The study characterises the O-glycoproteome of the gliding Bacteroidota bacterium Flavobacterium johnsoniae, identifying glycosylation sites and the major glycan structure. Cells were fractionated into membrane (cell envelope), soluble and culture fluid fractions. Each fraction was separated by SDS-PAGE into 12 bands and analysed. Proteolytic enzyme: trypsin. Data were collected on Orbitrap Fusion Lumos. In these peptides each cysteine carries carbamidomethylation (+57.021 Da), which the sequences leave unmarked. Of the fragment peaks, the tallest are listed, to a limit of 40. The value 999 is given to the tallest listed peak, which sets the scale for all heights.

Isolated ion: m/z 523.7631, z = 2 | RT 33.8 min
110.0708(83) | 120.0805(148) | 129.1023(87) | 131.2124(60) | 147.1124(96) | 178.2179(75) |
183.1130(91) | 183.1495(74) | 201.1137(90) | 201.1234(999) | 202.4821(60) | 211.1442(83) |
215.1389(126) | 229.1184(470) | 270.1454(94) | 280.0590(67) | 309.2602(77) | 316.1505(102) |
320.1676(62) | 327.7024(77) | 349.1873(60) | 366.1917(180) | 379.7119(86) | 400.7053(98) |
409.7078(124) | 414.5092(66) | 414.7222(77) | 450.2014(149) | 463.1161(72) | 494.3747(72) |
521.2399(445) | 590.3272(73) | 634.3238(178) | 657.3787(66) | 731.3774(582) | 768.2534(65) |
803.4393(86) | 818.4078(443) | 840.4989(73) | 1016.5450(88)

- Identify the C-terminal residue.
  Residue: lysine (K).

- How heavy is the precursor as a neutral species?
  Neutral mass: 1045.512 Da; formula: (m/z − 1.00728) × 2.

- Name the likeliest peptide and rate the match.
  DLSPLAGMDK - 99%

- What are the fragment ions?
  147.11	y1
450.20	y4
521.24	y5
634.32	y6
731.38	y7
366.19	y7++
818.41	y8
409.71	y8++
229.12	b2
316.15	b3
129.10	y1-H2O
400.71	y8-H2O++
201.12	a2
183.15	int(PL-CO)
211.14	int(PL)

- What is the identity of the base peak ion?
  m/z 201.1234: a2, the first 2 residues (DL), charge 1+, minus CO.